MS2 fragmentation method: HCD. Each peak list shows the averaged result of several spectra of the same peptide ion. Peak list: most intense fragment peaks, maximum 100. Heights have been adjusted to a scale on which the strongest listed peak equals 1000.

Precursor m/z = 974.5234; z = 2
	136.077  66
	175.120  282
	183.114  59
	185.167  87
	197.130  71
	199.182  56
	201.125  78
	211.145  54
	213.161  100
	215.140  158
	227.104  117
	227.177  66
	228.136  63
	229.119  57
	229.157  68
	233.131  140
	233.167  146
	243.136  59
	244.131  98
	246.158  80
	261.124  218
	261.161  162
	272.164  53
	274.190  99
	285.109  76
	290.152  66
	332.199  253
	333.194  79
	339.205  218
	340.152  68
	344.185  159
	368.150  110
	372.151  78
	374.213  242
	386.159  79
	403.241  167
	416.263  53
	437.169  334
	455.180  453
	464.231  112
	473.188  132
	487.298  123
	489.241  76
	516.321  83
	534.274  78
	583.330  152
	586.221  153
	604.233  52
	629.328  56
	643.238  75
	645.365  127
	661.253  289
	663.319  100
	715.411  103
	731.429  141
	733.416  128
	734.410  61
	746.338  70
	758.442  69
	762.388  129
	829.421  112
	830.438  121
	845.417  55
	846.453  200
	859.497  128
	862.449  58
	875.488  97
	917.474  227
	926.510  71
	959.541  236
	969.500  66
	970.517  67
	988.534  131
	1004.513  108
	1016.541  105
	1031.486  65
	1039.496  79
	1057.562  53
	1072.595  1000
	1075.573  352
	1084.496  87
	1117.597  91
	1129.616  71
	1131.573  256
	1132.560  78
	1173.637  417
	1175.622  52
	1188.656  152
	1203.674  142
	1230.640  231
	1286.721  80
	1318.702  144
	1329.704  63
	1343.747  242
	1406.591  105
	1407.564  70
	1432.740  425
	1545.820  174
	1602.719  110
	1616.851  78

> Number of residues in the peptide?
Peptide length = 18 residues.

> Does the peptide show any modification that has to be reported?
None to report.

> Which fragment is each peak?
175.12 is y1 | 233.17 is a2 | 246.16 is y2 | 261.16 is b2 | 290.15 is internal FAA | 332.20 is b3 | 403.24 is b4 | 416.26 is y4 | 487.30 is y5 | 516.32 is b5 | 731.43 is y7 | 829.42 is y8-NH3 | 846.45 is y8 | 959.54 is y9 | 1203.67 is y11 | 1318.70 is y12 | 1432.74 is y13 | 1545.82 is y14 | 1616.85 is y15

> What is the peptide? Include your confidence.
{"LFAAINDMLLDMLAAVAR": 0.99}

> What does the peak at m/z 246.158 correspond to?
m/z 246.158: y2, the last 2 residues (AR), charge 1+.